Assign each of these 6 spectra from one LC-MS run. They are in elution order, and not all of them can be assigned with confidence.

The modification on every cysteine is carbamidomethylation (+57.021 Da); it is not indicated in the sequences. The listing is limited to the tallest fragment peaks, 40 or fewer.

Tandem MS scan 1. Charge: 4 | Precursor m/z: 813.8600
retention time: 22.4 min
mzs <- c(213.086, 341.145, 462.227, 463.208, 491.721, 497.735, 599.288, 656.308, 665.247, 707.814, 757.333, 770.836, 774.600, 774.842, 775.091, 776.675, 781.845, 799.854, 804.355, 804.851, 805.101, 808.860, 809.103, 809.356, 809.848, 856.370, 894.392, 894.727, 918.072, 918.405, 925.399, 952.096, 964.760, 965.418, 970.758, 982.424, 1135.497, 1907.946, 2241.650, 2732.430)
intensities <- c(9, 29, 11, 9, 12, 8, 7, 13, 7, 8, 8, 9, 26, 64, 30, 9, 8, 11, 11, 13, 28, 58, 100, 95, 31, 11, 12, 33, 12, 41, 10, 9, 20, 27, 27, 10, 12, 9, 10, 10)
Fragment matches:
* 462.23 = y6
* 599.29 = y7
* 656.31 = y8
* 925.40 = y11
* 463.21 = y11(2+)
* 982.42 = y12
* 491.72 = y12(2+)
* 781.85 = y19(2+)
* 856.37 = y31(3+)
* 894.39 = y33(3+)
* 918.07 = y34(3+)
* 970.76 = y36(3+)
* 776.68 = b28(3+)
* 965.42 = y12-17
* 809.36 = precursor-18(4+)
* 894.73 = y33(3+)+i
Leading candidate: (ac)-DGQGTAGGHGSGGGQRPGGGHGSGGGQGPGDGHGSGGGK
Certainty: 90%
Competing matches: none
Theoretical neutral mass: 3251.3822 Da
Bond coverage: 10 of 38
From protein: Insulin receptor substrate 4 (IRS4, O14654)
Position in protein: 548-586
Precursor neutral mass: 3251.411 Da

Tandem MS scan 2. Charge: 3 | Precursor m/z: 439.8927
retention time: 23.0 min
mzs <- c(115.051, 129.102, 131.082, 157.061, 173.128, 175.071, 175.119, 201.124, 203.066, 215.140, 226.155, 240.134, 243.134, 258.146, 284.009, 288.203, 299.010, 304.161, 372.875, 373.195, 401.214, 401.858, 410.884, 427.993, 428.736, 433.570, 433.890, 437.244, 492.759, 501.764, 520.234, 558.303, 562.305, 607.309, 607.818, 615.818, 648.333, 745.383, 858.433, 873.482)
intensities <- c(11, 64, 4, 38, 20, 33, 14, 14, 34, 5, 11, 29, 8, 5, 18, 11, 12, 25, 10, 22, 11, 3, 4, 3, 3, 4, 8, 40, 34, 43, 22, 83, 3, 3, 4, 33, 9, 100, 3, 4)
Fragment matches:
* 175.12 = y1
* 304.16 = y2
* 520.23 = y4
* 648.33 = y5
* 745.38 = y6
* 373.20 = y6(2+)
* 873.48 = y7
* 437.24 = y7(2+)
* 501.76 = y8(2+)
* 558.30 = y9(2+)
* 615.82 = y10(2+)
* 410.88 = y10(3+)
* 203.07 = b2
* 492.76 = y8-18(2+)
* 607.31 = y10-17(2+)
* 175.07 = a2
* 433.89 = precursor-18(3+)
* 215.14 = int IE-28
* 226.16 = int KP
* 240.13 = int EK-18
* 243.13 = int IE
* 258.15 = int EK
Leading candidate: SDIEKPKSEER
Certainty: 99%
Competing matches: none
Theoretical neutral mass: 1316.6572 Da
Bond coverage: 9 of 10
From protein: Zinc finger CCHC domain-containing protein 7 (ZCCHC7, Q8N3Z6)
Position in protein: 135-145
Precursor neutral mass: 1316.656 Da

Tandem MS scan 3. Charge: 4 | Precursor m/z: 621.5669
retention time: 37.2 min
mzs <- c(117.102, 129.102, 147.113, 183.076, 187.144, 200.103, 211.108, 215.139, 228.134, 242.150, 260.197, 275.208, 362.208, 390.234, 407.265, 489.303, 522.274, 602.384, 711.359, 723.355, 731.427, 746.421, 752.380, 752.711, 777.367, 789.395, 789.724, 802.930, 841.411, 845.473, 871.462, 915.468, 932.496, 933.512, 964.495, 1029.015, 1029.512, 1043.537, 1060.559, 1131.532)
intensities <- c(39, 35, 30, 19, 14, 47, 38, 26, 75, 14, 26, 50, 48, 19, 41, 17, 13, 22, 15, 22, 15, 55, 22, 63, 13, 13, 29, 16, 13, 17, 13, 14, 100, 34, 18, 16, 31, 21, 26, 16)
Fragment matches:
* 147.11 = y1
* 275.21 = y2
* 390.23 = y3
* 489.30 = y4
* 602.38 = y5
* 731.43 = y6
* 845.47 = y7
* 932.50 = y8
* 1060.56 = y9
* 802.93 = y15(2+)
* 871.46 = y16(2+)
* 964.50 = y18(2+)
* 1029.02 = y19(2+)
* 752.71 = y21(3+)
* 228.13 = b2
* 129.10 = y1-18
* 915.47 = y8-17
* 1043.54 = y9-17
* 522.27 = y9-17(2+)
* 211.11 = b2-17
* 200.10 = int QA
* 242.15 = int LQ
* 1029.51 = y19(2+)+i
Leading candidate: VQAQEN(deam)AHGLSSSLQSNELVDKK
Certainty: 80%
Competing matches: VQAQENAHGLSSSLQSNELVDKK selected as M+1 10%; VQAQ(deam)ENAHGLSSSLQSNELVDKK 5%
From protein: Zinc finger CCHC domain-containing protein 7 (ZCCHC7, Q8N3Z6)
Position in protein: 110-132
Precursor neutral mass: 2482.238 Da

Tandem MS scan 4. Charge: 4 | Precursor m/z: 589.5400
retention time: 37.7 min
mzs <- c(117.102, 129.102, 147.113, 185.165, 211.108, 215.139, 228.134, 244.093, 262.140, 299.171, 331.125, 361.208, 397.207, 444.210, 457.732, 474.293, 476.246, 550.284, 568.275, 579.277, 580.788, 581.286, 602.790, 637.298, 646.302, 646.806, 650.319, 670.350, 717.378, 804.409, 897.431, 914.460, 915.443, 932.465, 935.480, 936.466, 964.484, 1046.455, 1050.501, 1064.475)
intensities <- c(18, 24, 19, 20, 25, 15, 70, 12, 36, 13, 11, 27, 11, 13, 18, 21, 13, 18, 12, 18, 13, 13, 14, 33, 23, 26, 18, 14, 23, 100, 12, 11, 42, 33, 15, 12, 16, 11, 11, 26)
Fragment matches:
* 147.11 = y1
* 262.14 = y2
* 361.21 = y3
* 474.29 = y4
* 717.38 = y6
* 804.41 = y7
* 932.47 = y8
* 228.13 = b2
* 299.17 = b3
* 129.10 = y1-18
* 914.46 = y8-18
* 915.44 = y8-17
* 457.73 = y8-18(2+)
* 211.11 = b2-17
* 244.09 = int NE
* 331.13 = int SNE
* 444.21 = int SNEL
Leading candidate: VQAQEN(deam)AHGLSSSLQSNELVDK
Certainty: 45%
Competing matches: VQAQ(deam)ENAHGLSSSLQSNELVDK 30%; VQAQENAHGLSSSLQSNELVDK selected as M+1 10%
From protein: Zinc finger CCHC domain-containing protein 7 (ZCCHC7, Q8N3Z6)
Position in protein: 110-131
Precursor neutral mass: 2354.131 Da

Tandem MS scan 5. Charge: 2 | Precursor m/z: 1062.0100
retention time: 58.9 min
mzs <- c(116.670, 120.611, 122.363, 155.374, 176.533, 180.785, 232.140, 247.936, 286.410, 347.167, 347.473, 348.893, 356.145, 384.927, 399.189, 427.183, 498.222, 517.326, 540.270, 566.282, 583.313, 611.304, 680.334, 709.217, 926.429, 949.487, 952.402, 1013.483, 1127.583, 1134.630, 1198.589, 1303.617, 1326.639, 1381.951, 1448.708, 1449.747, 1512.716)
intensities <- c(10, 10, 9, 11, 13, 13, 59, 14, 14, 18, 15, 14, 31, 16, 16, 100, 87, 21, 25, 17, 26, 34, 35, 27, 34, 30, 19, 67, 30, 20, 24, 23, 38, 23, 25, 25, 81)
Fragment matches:
* 232.14 = y2
* 347.17 = y3
* 680.33 = y6
* 1013.48 = y9
* 1326.64 = y12
* 1512.72 = y13
* 427.18 = b4
* 498.22 = b5
* 611.30 = b6
* 926.43 = b8
* 399.19 = a4
* 583.31 = a6
* 356.15 = int PEE
* 540.27 = int PEEAI
Leading candidate: APEEAIWEALSVM(ox)GLYDGR
Certainty: 99%
Competing matches: none
Theoretical neutral mass: 2122.0041 Da
Bond coverage: 9 of 18
From protein: Melanoma-associated antigen 8 (MAGEA8, P43361)
Position in protein: 219-237
Precursor neutral mass: 2122.005 Da

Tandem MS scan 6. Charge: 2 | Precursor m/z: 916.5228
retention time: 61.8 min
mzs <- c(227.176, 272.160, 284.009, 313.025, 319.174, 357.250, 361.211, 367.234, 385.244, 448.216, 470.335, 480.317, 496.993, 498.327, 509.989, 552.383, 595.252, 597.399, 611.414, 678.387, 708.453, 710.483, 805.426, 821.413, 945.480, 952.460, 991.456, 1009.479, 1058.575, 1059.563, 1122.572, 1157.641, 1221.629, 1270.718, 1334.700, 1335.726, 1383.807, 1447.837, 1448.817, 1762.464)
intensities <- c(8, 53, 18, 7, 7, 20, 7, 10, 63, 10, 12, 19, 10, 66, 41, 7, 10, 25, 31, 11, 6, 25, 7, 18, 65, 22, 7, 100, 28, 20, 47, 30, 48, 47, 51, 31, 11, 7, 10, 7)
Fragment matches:
* 319.17 = y3
* 448.22 = y4
* 595.25 = y5
* 821.41 = y7
* 952.46 = y8
* 1009.48 = y9
* 1122.57 = y10
* 1221.63 = y11
* 1334.70 = y12
* 272.16 = b3
* 385.24 = b4
* 498.33 = b5
* 611.41 = b6
* 710.48 = b7
* 945.48 = y9-64
* 991.46 = y9-18
* 1157.64 = y11-64
* 1270.72 = y12-64
* 1383.81 = y13-64
* 367.23 = b4-18
* 480.32 = b5-18
* 357.25 = a4
* 470.34 = a5
* 227.18 = int LL
Leading candidate: TGLLIIVLGMILM(ox)EGSR
Certainty: 98%
Competing matches: none
Theoretical neutral mass: 1831.0311 Da
Bond coverage: 11 of 16
From protein: Melanoma-associated antigen 8 (MAGEA8, P43361)
Position in protein: 202-218
Precursor neutral mass: 1831.031 Da

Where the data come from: Organism: Homo sapiens. The digestion used trypsin. How were the ions fragmented? By HCD.